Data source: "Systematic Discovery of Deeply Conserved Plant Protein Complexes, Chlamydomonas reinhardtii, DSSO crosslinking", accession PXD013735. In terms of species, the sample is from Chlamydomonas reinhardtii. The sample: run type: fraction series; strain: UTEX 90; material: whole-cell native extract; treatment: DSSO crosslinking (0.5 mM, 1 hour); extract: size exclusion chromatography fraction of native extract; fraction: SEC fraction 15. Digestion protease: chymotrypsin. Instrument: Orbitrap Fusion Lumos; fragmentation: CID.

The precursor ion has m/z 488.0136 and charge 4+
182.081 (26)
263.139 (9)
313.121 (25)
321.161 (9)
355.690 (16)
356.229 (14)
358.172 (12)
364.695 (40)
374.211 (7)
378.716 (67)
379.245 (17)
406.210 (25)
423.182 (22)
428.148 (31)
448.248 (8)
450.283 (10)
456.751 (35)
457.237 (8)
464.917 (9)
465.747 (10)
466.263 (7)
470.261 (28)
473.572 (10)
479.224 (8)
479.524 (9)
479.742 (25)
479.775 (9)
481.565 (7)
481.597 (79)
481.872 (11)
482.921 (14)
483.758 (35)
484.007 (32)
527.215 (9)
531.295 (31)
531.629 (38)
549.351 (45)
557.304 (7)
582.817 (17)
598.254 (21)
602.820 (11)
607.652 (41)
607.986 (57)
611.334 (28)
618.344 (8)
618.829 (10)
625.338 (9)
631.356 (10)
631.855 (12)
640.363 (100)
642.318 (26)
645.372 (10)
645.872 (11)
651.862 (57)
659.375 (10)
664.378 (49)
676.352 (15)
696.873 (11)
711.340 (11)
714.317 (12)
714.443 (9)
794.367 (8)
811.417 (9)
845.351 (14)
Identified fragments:
  182.081 y1 +Y
  364.695 y6 2+
  582.817 y10 2+
  696.873 y12 2+ +ID
  464.917 y12 3+
  531.295 y14 3+ +AK
  607.652 y16 3+ +ND
  358.172 b3 +KND
  557.304 b5 +AK
  611.334 b11 2+
  602.820 b11-NH3 2+
  483.758 precursor-NH3 4+
  484.007 precursor-NH3 4+ iso1
  531.629 y14 3+ iso1
  607.986 y16 3+ iso1
Candidates, best first:
1) KNDAKIDVSLHPHGVRY: highly likely
Calculated mass: 1948.0279 Da | Share of listed intensity explained: 29% | Cleavages seen: 6 of 16 | Source protein: Ferroxidase-like protein (FOX1, Q8LL91) | Residues: 529-545 | Taxon: Chlamydomonas reinhardtii | Precursor neutral mass: 1948.025 Da | Residues whose order the peaks leave open: N2-D3, A4-K5, I6-D7, V8-H11, P12-R16